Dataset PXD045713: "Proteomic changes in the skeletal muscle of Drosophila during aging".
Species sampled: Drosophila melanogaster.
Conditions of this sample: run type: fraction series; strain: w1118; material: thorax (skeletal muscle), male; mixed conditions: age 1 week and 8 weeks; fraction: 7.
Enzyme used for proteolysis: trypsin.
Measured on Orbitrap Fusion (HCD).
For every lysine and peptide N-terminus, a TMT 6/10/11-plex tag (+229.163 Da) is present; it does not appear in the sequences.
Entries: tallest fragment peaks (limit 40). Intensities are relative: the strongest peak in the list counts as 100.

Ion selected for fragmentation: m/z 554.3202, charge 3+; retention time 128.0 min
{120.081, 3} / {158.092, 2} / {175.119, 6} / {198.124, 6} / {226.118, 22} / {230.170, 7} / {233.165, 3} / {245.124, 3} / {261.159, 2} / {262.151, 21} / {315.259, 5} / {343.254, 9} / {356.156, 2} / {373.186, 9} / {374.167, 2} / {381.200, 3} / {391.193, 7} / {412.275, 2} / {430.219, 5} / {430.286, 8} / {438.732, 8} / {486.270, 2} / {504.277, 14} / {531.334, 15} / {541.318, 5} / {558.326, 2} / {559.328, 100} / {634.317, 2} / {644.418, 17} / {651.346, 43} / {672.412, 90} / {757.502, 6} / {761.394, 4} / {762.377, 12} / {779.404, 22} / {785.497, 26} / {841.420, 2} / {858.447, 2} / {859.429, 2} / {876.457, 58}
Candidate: ISELLPQFLESR
ID confidence: very high, 99%
Modified residues: only the fixed ones | Theoretical neutral mass: 1659.9399 Da | Error: -0.7 ppm | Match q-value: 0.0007 | Measured neutral mass: 1659.939 Da | Order not fixed by the main ion series: none
Interpreted peaks:
{120.081, 3} F immonium / {158.092, 2} y1-NH3 / {175.119, 6} y1 / {198.124, 6} PQ-CO internal / {226.118, 22} PQ internal / {230.170, 7} cleaved tag / {233.165, 3} FL-CO internal / {245.124, 3} y2-NH3 / {261.159, 2} FL internal / {262.151, 21} y2 / {315.259, 5} a1 / {343.254, 9} b1 / {356.156, 2} ? / {373.186, 9} y3-H2O / {374.167, 2} y3-NH3 / {381.200, 3} y6-H2O++ / {391.193, 7} y3 / {412.275, 2} b2-H2O / {430.219, 5} y7-NH3++ / {430.286, 8} b2 / {438.732, 8} y7++ / {486.270, 2} y4-H2O / {504.277, 14} y4 / {531.334, 15} a3 / {541.318, 5} b3-H2O / {558.326, 2} ? / {559.328, 100} b3 / {634.317, 2} y5-NH3 / {644.418, 17} a4 / {651.346, 43} y5 / {672.412, 90} b4 / {757.502, 6} a5 / {761.394, 4} y6-H2O / {762.377, 12} y6-NH3 / {779.404, 22} y6 / {785.497, 26} b5 / {841.420, 2} ? / {858.447, 2} y7-H2O / {859.429, 2} y7-NH3 / {876.457, 58} y7